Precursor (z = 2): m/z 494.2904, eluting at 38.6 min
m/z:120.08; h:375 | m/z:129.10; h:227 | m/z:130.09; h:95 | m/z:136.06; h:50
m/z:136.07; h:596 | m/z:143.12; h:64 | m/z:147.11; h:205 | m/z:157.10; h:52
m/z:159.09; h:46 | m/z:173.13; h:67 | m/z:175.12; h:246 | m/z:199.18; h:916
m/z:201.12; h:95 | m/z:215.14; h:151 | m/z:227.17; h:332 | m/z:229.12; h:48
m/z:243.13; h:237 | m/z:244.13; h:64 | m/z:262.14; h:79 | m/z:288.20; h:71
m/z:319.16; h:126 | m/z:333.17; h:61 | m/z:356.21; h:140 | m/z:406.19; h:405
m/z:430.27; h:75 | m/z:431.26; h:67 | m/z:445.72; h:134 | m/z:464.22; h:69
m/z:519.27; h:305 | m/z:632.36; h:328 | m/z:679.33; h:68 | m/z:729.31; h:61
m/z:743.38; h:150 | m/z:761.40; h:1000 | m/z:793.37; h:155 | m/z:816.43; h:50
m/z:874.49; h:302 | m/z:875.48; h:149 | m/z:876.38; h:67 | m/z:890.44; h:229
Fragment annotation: 147.11 y1, 262.14 y2, 319.16 y3, 406.19 y4, 519.27 y5, 632.36 y6, 761.40 y7, 874.49 y8, 227.17 b2, 356.21 b3, 129.10 y1-H2O, 130.09 y1-NH3, 743.38 y7-H2O, 199.18 a2, 173.13 int. IS-CO, 201.12 int. IS, 215.14 int. LE-CO, 243.13 int. LE
Matches:
- LLEIISGDK: 0.99
Modifications: none | Formula: C44H78N10O15 | Calculated mass: 986.5648 Da | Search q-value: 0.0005 | Measured neutral mass: 986.566 Da | Order taken from the database: none

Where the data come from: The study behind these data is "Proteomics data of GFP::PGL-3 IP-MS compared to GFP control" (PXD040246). The sample was obtained from Caenorhabditis elegans. Sample conditions: material: embryos; treatment: heat stress (26 °C); extract: GFP-Trap immunoprecipitation. enzyme=trypsin. Instrument = Orbitrap Exploris 480; fragmentation = HCD.